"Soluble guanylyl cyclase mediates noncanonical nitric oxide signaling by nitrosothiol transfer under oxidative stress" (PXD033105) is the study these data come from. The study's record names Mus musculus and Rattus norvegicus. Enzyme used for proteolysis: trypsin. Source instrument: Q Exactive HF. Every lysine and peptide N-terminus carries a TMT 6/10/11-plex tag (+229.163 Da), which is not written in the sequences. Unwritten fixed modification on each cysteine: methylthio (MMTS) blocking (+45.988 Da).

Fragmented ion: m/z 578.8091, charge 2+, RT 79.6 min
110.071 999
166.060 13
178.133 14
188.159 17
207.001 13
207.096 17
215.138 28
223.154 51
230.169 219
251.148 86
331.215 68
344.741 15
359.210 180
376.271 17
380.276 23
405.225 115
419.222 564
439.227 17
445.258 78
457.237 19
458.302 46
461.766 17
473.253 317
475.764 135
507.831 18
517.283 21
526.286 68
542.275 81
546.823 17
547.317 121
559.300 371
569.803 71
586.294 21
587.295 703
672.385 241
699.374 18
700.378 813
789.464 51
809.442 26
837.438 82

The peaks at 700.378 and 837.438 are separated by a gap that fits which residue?
Spacing 137.060 -> histidine (H), residue mass 137.059.

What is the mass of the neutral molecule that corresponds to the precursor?
Result 1155.604 Da; calc: (m/z − 1.00728) × 2.

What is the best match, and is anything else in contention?
ENNIHLTS
Confidence: near certain
Also possible: none

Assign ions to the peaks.
* 110.071 = H immonium
* 207.096 = y2
* 215.138 = internal-LT
* 223.154 = internal-IH-CO
* 230.169 = tag ion
* 251.148 = internal-IH
* 331.215 = a1
* 359.210 = b1
* 419.222 = b5++
* 439.227 = y4-H2O
* 445.258 = a2
* 457.237 = y4
* 473.253 = b2
* 475.764 = b6++
* 517.283 = b7-H2O++
* 526.286 = b7++
* 559.300 = a3
* 569.803 = prec-H2O++
* 587.295 = b3
* 672.385 = a4
* 700.378 = b4
* 809.442 = a5
* 837.438 = b5